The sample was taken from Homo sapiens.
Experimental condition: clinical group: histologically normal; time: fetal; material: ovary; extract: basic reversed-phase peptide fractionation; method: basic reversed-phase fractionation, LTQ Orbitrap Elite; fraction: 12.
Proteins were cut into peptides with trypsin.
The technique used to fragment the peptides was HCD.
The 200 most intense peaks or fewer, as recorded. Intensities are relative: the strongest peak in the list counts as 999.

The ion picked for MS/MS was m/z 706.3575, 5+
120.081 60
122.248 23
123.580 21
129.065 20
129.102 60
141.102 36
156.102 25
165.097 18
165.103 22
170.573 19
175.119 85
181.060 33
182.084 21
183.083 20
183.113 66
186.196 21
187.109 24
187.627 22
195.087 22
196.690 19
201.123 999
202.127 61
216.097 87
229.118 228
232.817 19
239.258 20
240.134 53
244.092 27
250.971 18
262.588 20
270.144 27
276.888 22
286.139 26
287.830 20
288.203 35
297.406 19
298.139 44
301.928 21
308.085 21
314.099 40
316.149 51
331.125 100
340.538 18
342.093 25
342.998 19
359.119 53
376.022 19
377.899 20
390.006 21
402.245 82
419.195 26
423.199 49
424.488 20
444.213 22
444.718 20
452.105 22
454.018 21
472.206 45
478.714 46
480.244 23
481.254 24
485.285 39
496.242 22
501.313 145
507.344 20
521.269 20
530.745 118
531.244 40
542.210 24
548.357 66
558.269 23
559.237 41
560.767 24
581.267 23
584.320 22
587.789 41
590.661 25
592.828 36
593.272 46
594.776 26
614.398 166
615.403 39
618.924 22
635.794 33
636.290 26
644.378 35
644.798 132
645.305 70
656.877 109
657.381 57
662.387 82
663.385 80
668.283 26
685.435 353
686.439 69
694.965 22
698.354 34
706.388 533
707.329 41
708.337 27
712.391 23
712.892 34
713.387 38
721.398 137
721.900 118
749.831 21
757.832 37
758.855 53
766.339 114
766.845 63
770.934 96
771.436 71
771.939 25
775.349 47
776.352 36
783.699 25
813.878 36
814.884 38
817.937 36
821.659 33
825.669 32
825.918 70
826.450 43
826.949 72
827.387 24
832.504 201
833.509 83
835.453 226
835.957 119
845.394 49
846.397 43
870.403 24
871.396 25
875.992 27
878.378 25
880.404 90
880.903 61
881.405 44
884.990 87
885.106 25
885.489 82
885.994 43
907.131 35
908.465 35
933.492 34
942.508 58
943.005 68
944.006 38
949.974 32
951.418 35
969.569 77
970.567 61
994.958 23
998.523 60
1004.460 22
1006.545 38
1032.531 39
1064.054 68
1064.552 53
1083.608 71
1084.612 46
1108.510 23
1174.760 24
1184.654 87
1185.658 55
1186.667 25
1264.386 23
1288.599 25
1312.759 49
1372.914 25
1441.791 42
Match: DLSQDIHGHLGDIDQDVEVEKTNHFAIVNLR (prob. 99%)
Molecular formula: C152H239N45O52; Theoretical neutral mass: 3526.7441 Da; Precursor mass error: +2.0 ppm; Bond coverage: 24 of 30; Taxon: Homo sapiens; Measured neutral mass: 3526.751 Da; Residues whose order the peaks leave open: D1-L2, I6-H7, G8-D12
Ions assigned: imm. F = 120.081, y1 = 175.119, internal HG = 195.087, a2 = 201.123, a2 isotope = 202.127, internal SQ = 216.097, b2 = 229.118, internal QD = 244.092, internal LGD = 286.139, y2 = 288.203, b3-H2O = 298.139, b3 = 316.149, internal SQD = 331.125, internal DQD = 359.119, y3 = 402.245, internal DIHG = 423.199, b4 = 444.213, internal DIDQ = 472.206, internal KTNH = 481.254, y8(2+) = 485.285, y4 = 501.313, a5 = 531.244, b5-NH3 = 542.210, b5 = 559.237, y10-NH3(2+) = 584.320, y10(2+) = 592.828, y5 = 614.398, y5 isotope = 615.403, b12-H2O(2+) = 635.794, b12-H2O(2+) isotope = 636.290, b12(2+) = 644.798, b12(2+) isotope = 645.305, y11(2+) = 656.877, y11(2+) isotope = 657.381, y6 = 685.435, y6 isotope = 686.439, y12-H2O(2+) = 712.391, y12-NH3(2+) = 712.892, y12(2+) = 721.398, y12(2+) isotope = 721.900, b14(2+) = 758.855, y13(2+) = 770.934, y13(2+) isotope = 771.436, y13(2+) 2nd isotope = 771.939, b15-H2O(2+) = 813.878, y14-H2O(2+) = 826.450, y14-NH3(2+) = 826.949, y7 = 832.504, y7 isotope = 833.509, y14(2+) = 835.453, y14(2+) isotope = 835.957, b16-H2O(2+) = 871.396, y15-H2O(2+) = 875.992, b16(2+) = 880.404, b16(2+) isotope = 880.903, b16(2+) 2nd isotope = 881.405, y15(2+) = 884.990, y15(2+) isotope = 885.489, y15(2+) 2nd isotope = 885.994, y24(3+) = 907.131, y16-H2O(2+) = 933.492, y16(2+) = 942.508, y16(2+) isotope = 943.005, y8 = 969.569, y8 isotope = 970.567, y18(2+) = 1064.054, y18(2+) isotope = 1064.552, y9 = 1083.608, y9 isotope = 1084.612, b20(2+) = 1108.510, y10 = 1184.654, y10 isotope = 1185.658, y10 2nd isotope = 1186.667, b12 = 1288.599, y11 = 1312.759, y12 = 1441.791